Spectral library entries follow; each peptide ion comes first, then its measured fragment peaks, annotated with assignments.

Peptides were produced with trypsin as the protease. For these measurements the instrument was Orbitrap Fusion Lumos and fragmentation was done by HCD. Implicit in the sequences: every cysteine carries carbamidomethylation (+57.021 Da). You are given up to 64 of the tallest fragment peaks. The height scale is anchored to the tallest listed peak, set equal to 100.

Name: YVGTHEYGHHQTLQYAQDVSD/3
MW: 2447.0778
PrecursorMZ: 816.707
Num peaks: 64
101.071 7 imm Q
110.072 11 imm H
129.103 8
134.046 11 y1
136.077 47 imm Y
187.109 21 int VS
200.104 15 int AQ
203.067 12 y2-H2O
207.115 9
215.105 7 int DV
221.079 65 y2
227.068 9
235.146 31 a2
244.095 26 int QD
263.141 13 b2
298.105 14
302.136 7 y3-H2O
315.132 14 int AQD
315.363 6
478.204 11
530.275 7 a5
551.606 8
558.279 15 b5
577.273 7
588.248 8
655.301 19 b11^2+
659.317 9 a6
683.815 7
684.317 8
687.311 9 b6
688.314 11
695.328 17
696.812 27 b12-H2O^2+
705.824 13 b12^2+
706.319 21 b12^2+ isotope
733.383 7
748.361 11
753.360 14 b13-H2O^2+
753.864 15 b13-NH3^2+
762.362 22 b13^2+
770.869 12
776.858 7
812.384 7
812.891 12
826.395 62 b14^2+
826.892 100 b14^2+ isotope
850.385 9 b7
885.911 8
893.924 14
899.424 14 b15-NH3^2+
907.923 20 b15^2+
908.427 34 b15^2+ isotope
934.941 12 b16-NH3^2+
943.439 14 b16^2+
943.932 26
1016.468 8
1055.977 7 b18-H2O^2+
1056.475 13 b18-NH3^2+
1064.989 19 b18^2+
1065.499 28 b18^2+ isotope
1164.549 7
1182.526 11
1304.652 9
1648.167 7
Est. probability: 0.99

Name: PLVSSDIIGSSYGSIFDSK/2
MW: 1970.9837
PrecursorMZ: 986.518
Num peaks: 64
129.104 5 y1-H2O
147.114 5 y1
183.151 64 a2
187.110 5 int VS
201.126 3 int SI
211.146 100 b2
213.162 3 int LV
216.136 4 y2-H2O
234.147 27 y2
267.111 3
290.100 8 int SSD
298.179 4
310.215 31 b3
316.153 3 int SDI
349.175 13 y3
367.203 3
371.158 3
375.191 6
379.238 8 b4-H2O
389.171 10 int VSSD
397.249 13 b4
403.187 12 int SSDI
414.179 4
457.233 3
466.276 3 b5-H2O
474.262 4
478.236 4 y4-H2O
496.245 31 y4
500.237 3
502.254 8
516.272 6
535.294 3
563.289 6
581.300 12 b6-H2O
599.310 50 b6
609.330 9 y5
613.324 3
615.343 3
624.304 3
634.288 6
652.302 3
684.407 9
694.386 5 b7-H2O
696.364 9 y6
712.396 16 b7
753.385 21 y7
825.484 4 b8
916.450 11 y8
1003.484 11 y9
1027.487 3
1090.516 9 y10
1091.518 9 y10 isotope
1129.528 4 y11-H2O
1130.531 4 y11-H2O isotope
1147.539 38 y11
1148.540 39 y11 isotope
1260.625 17 y12
1261.626 25 y12 isotope
1373.708 4 y13
1374.711 7
1489.741 5
1576.768 5
1663.805 9
1762.877 3
Est. probability: 0.90